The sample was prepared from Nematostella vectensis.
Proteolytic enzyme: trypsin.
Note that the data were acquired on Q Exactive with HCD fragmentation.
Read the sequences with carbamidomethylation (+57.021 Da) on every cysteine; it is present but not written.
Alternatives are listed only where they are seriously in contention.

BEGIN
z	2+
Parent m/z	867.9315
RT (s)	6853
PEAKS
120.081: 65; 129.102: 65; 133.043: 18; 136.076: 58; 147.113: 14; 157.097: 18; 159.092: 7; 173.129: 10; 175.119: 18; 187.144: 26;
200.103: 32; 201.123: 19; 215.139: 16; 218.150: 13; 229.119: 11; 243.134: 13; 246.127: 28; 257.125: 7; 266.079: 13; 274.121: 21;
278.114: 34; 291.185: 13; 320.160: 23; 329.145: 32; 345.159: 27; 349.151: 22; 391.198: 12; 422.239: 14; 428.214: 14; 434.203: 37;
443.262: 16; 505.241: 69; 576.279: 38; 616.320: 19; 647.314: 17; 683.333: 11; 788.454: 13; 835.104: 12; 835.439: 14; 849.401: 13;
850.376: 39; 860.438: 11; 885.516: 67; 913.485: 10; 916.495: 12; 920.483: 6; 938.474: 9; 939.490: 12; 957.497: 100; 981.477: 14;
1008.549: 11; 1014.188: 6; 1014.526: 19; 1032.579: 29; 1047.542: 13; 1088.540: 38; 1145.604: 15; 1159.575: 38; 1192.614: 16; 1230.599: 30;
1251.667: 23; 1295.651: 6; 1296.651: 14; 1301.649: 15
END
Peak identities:
ion	m/z
y1	147.11
y3	422.24
y5	616.32
y7	860.44
y8	957.50
y9	1088.54
y10	1159.58
y12	1301.65
b1	157.10
b2	320.16
b3	434.20
b4	505.24
b5	576.28
b6	647.31
a1	129.10
internal NAA	257.13
internal AAM	274.12
internal YN	278.11
internal AAAM	345.16
internal YNA	349.15
internal PMLGHF	683.33
imm(F)	120.08
imm(Y)	136.08
Best hit: (+43.01)-IYNAAAMPMLGHFQK
Confidence: high, 90%
Molecular formula: C78H119N21O20S2
Taxon: Nematostella vectensis
Residues whose order the peaks leave open: M9-L10, G11-H12, F13-Q14